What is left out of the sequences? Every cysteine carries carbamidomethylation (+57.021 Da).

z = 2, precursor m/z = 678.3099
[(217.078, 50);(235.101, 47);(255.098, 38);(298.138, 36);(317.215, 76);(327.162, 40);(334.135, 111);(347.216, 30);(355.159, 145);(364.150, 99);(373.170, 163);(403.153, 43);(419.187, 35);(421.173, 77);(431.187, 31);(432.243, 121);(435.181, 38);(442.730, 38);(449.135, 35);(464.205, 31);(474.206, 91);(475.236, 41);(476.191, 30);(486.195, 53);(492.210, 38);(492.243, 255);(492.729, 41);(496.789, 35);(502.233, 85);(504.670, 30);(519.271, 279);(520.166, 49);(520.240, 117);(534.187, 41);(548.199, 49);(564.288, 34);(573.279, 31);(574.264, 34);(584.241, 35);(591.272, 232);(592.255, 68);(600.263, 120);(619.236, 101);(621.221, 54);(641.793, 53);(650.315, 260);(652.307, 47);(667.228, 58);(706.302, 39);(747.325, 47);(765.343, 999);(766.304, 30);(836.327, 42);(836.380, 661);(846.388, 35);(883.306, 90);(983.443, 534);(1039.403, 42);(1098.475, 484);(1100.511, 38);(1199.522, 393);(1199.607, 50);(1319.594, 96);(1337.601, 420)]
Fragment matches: y3 (317.22) | y4 (432.24) | y5 (519.27) | y6 (650.32) | y7 (765.34) | y8 (836.38) | y9 (983.44) | y10 (1098.48) | y11 (1199.52) | y11++ (600.26) | b4 (373.17) | b5 (520.24) | b6 (591.27) | b7 (706.30) | b10 (1039.40) | y7-H2O (747.33) | b4-H2O (355.16) | b5-H2O (502.23) | a5 (492.24) | internal-TDF (364.15) | internal-DMSD (449.14)
ID: GVTDFADMSDVAK
ID confidence: high
Formula: C57H90N14O22S | Intensity explained: 68% | Taxon: Caulobacter vibrioides

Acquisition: In terms of species, the sample is from Caulobacter vibrioides NA1000. Caulobacter vibrioides strains with mutated or truncated PcoB (outer membrane copper transporter) and PcoA were compared by proteomics of periplasmic/outer membrane fractions. The study asks how the PcoB N-terminal domain affects PcoA and PcoB abundance and stability. Recorded for this sample: strain: NA1000; medium: PYE. Enzymatic digestion was performed using trypsin. The peptides were measured on timsTOF Pro.